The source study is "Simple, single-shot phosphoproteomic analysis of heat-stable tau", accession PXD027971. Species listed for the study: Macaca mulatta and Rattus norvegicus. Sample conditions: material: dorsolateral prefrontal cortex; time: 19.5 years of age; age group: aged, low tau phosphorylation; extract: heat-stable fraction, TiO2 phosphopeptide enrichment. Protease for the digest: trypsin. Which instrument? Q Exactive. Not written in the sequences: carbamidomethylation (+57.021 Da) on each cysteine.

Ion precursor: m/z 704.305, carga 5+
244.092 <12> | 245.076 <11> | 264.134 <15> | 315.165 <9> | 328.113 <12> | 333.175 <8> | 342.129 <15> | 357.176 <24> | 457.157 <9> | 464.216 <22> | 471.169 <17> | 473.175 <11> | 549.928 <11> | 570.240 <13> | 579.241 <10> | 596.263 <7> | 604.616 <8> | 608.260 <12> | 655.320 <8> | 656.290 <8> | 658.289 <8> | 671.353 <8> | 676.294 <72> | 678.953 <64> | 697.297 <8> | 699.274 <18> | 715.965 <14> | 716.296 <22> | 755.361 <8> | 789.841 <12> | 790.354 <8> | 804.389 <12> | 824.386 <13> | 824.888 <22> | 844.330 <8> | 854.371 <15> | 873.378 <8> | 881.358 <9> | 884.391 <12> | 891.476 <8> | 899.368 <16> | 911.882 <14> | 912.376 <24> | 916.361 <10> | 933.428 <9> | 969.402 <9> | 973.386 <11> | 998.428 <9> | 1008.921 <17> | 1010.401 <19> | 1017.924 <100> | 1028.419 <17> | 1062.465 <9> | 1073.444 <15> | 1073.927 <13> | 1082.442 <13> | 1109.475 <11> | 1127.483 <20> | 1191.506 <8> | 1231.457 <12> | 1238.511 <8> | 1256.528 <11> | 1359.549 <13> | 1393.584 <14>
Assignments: EN internal 244.092, ED internal 245.076, y3-H2O 315.165, PDD internal 328.113, y3 333.175, PED internal 342.129, b3 357.176, EPDD internal 457.157, y4 464.216, PEDE internal 471.169, PEDEV internal 570.240, y5 579.241, y10++ 596.263, y16+++ 608.260, y6-H2O 658.289, y6 676.294, y18+++ 678.953, y12++ 697.297, y14++ 789.841, y7 804.389, y15++ 854.371, y16++ 911.882, y16++ M+1 912.376, y8 933.428, y17++ 969.402, y18-H2O++ 1008.921, y18++ 1017.924, y9 1062.465, y19-H2O++ 1073.444, y19-NH3++ 1073.927, y19++ 1082.442, b10-NH3 1109.475, y10 1191.506, b11-NH3 1238.511, y12 1393.584
Matches:
1. NLENEGKPEDEVEPDDEGKSDEEEKPDMEGK [0.99]
Modifications: none; Molecular formula: C142H221N37O65S; Observed mass: 3516.489 Da